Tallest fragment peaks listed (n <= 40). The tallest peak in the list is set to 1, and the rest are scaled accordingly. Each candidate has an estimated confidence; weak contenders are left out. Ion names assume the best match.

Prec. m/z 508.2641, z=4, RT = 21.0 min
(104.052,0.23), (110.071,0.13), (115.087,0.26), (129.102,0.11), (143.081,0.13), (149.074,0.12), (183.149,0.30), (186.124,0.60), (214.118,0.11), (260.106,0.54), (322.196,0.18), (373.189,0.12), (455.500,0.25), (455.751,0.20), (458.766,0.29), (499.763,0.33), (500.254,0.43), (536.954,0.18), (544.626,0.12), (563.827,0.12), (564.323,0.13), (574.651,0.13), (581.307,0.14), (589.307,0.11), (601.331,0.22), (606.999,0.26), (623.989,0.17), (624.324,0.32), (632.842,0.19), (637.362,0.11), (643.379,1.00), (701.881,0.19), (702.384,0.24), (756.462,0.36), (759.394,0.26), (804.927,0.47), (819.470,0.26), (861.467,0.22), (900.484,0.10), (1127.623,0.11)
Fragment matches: 643.38 is y5; 322.20 is y5²⁺; 563.83 is y9²⁺; 637.36 is y10²⁺; 701.88 is y11²⁺; 759.39 is y12²⁺; 143.08 is b2; 129.10 is y1-H2O; 115.09 is a2; 110.07 is immonium H; 702.38 is y11²⁺+i
ID: AAQELDEFFKAHPDRKK (90%)
Formula: C91H140N26O27
Mass error: -5.3 ppm
Bond coverage: 6 of 16
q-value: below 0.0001
Source protein: Peptidase M43 pregnancy-associated plasma-A domain-containing protein (Amuc_1119, B2UR60)
Location: 124-140
Protein's organism: Akkermansia muciniphila
Stretches of unproven order: Q3-L5, F9-H12, P13-K17

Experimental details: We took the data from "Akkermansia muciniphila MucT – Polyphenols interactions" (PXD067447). Source organism: Akkermansia muciniphila ATCC BAA-835. Conditions of this sample: strain: MucT (ATCC BAA-835); material: cells; medium: basal medium; treatment: vehicle control; time: 21 h. The proteins underwent trypsin digestion. Spectra were acquired by HCD fragmentation; the instrument was Orbitrap Exploris 480.